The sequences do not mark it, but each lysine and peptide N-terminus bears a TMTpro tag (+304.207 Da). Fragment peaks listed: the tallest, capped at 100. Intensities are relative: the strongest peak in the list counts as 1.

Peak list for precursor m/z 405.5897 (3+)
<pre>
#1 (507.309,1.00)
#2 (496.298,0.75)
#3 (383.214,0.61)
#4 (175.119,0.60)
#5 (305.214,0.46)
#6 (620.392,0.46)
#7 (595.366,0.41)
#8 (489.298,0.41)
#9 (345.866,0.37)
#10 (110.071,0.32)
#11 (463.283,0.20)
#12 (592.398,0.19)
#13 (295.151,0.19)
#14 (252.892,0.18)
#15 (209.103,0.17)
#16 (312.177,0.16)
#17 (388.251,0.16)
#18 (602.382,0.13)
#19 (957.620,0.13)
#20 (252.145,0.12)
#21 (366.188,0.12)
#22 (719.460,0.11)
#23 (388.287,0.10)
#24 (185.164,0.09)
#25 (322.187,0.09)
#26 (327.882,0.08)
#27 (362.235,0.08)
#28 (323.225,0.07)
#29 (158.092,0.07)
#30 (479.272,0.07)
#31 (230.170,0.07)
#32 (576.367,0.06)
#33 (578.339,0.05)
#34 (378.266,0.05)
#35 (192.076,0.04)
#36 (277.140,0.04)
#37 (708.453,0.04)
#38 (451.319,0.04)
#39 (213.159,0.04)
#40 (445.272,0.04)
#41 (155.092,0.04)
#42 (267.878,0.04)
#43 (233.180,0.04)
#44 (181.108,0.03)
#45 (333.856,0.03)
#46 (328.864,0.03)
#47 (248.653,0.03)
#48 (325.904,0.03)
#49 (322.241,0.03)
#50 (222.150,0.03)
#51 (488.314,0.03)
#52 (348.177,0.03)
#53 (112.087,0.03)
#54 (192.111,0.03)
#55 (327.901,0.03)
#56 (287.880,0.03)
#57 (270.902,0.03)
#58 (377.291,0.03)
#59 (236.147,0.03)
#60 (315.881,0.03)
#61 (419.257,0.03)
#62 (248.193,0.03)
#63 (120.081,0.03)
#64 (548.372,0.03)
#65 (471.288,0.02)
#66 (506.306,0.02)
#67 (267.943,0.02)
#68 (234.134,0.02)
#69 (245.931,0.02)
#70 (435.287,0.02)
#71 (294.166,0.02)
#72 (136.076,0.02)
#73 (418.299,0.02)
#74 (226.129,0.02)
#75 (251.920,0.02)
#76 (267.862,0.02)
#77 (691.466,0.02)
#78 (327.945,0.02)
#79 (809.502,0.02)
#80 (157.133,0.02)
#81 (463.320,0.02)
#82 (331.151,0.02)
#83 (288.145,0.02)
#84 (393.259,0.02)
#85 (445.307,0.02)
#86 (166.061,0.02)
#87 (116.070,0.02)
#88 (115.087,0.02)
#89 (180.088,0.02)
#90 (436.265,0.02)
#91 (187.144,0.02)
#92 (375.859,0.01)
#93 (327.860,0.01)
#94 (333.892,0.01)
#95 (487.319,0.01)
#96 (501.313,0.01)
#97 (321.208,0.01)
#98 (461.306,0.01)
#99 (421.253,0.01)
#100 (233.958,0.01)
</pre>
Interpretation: TTIVIAHR 0.99
Mods: only the fixed ones
Molecular formula: C48[13C]7H96N14[15N]2O14
Explained intensity: 70%
Bond coverage: 7 of 7
Residues the ladder does not order: none
Fragment ions:
H immonium: 110.071
R-NH3 immonium: 112.087
y1-NH3+: 158.092
y1+: 175.119
internal-AH-CO: 181.108
internal-IV-CO: 185.164
y3++: 192.111
internal-AH: 209.103
internal-IV: 213.159
y4++: 248.653
y2-H2O+: 294.166
y2-NH3+: 295.151
intact tag: 305.214
y2+: 312.177
internal-IAH: 322.187
y3-NH3+: 366.188
a1+: 378.266
y3+: 383.214
internal-VIAH: 421.253
y4-NH3+: 479.272
b2-H2O+: 489.298
y4+: 496.298
b2+: 507.309
y5-NH3+: 578.339
a3+: 592.398
y5+: 595.366
b3-H2O+: 602.382
b3+: 620.392
a4+: 691.466
y6+: 708.453
b4+: 719.460
y7+: 809.502

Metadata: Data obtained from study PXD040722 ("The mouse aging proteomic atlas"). The sample was prepared from Mus musculus. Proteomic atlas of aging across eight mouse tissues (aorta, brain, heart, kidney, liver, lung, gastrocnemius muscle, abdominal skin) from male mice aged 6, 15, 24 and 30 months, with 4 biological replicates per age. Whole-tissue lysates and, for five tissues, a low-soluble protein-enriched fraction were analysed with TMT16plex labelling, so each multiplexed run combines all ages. The sample: strain: C57BL/6J; genotype: wild type; mixed in run: ages 6, 15, 24 and 30 months. Protein digestion was performed with trypsin. Analysis was carried out on Orbitrap Fusion Lumos.